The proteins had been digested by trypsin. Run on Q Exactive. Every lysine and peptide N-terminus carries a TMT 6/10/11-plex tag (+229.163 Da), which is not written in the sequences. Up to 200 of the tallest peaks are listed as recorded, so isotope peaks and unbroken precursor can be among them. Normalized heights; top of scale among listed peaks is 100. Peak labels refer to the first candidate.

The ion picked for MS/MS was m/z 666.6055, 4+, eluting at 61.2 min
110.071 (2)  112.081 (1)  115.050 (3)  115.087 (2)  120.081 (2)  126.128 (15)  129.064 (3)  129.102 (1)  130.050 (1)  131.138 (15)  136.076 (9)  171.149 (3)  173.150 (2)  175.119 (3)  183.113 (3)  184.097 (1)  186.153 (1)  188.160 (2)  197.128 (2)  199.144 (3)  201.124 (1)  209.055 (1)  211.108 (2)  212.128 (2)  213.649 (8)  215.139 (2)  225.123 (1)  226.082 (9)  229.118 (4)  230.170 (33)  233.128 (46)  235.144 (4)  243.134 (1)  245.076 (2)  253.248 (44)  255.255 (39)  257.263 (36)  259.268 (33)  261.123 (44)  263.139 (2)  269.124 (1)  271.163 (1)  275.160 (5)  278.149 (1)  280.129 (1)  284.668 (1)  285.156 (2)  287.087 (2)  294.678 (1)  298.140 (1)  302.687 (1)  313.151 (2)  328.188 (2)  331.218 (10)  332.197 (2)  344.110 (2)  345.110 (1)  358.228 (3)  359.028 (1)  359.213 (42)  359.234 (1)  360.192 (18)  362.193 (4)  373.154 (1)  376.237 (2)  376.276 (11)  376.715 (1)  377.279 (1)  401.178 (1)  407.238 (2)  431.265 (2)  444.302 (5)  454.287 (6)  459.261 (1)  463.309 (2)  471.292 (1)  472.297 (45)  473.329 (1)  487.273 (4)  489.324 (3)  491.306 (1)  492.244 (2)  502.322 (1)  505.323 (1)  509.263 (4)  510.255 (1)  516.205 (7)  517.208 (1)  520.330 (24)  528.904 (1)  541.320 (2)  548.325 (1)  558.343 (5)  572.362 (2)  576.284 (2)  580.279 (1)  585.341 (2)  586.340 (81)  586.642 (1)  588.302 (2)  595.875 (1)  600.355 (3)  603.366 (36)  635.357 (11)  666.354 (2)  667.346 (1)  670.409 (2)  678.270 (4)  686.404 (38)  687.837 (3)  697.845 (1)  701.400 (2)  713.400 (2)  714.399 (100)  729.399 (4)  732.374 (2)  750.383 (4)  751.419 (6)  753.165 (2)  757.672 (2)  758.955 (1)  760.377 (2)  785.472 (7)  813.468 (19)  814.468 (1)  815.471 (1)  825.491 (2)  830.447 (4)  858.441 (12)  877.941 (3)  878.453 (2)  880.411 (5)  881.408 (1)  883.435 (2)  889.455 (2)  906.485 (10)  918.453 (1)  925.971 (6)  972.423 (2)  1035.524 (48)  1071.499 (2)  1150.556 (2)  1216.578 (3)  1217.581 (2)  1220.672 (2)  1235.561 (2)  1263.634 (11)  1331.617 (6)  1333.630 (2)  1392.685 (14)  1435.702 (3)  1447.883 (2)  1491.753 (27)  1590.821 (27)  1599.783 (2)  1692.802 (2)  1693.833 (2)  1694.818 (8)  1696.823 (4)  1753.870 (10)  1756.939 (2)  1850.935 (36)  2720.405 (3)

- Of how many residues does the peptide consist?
  Residues: 19.

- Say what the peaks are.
  376.276	y1
463.309	y2
520.330	y3
635.357	y4
750.383	y5
906.485	y6
1035.524	y7
1150.556	y8
1263.634	y9
1392.685	y10
1491.753	y11
1590.821	y12
1753.870	y13
1850.935	y14
925.971	y14^2+
359.213	b1
472.297	b2
586.340	b3
714.399	b4
813.468	b5
502.322	y3-H2O
732.374	y5-H2O
889.455	y6-NH3
509.263	y7-H2O^2+
687.837	y10-H2O^2+
454.287	b2-H2O
331.218	a1
444.302	a2
558.343	a3
686.404	a4
785.472	a5
171.149	int. VV-CO
197.128	int. VP
199.144	int. VV
201.124	int. VE-CO
211.108	int. VE-H2O
215.139	int. EL-CO
225.123	int. EL-H2O
229.118	int. VE
233.128	int. PY-CO
235.144	int. YV-CO
243.134	int. EL
245.076	int. DE
261.123	int. PY
263.139	int. YV
328.188	int. VVE
360.192	int. VPY
401.178	int. DER
459.261	int. VPYV
516.205	int. DERD
588.302	int. PYVVE
136.076	Y immonium
230.170	intact tag
126.128	reporter
131.138	reporter
377.279	y1 isotope
517.208	int. DERD isotope
814.468	b5 isotope
815.471	b5 2nd isotope

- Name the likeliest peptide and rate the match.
  ELNQVPYVVELDERDDGSK, 0.99

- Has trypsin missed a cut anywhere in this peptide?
  Missed cleavages: 1; C-terminal to R14.